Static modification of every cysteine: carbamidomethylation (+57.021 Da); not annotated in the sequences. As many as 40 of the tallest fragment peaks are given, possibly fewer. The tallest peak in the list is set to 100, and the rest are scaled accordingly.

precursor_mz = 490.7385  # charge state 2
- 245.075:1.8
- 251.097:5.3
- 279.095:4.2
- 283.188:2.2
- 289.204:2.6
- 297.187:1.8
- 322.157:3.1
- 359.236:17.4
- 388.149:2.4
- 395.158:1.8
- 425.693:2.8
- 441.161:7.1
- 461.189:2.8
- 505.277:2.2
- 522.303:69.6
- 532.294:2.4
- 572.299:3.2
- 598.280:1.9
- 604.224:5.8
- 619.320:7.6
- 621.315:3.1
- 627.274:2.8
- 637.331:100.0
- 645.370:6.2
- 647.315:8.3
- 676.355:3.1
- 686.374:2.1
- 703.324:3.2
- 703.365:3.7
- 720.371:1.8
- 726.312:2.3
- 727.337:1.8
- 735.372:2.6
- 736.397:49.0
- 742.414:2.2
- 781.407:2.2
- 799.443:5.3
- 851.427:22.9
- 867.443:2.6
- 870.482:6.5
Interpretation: EDVDYAIR
Estimated confidence: high, 99%
Mods: none
Explained intensity: 76%
Bond coverage: 5 of 7
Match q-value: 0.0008
Organism: Homo sapiens
Ion assignments: 637.331 = y5 | 522.303 = y4 | 736.397 = y6 | 851.427 = y7 | 359.236 = y3 | 619.320 = y5-H2O | 441.161 = b4-H2O | 604.224 = b5-H2O | 279.095 = DY internal | 505.277 = y4-NH3 | 245.075 = b2

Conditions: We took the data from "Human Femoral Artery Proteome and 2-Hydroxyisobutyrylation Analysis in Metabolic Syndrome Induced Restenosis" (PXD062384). Source organism: Homo sapiens. Cleavage enzyme: trypsin. Measured on timsTOF Pro. Multiply charged fragments may be listed at their singly charged m/z, since the data were charge-deconvoluted.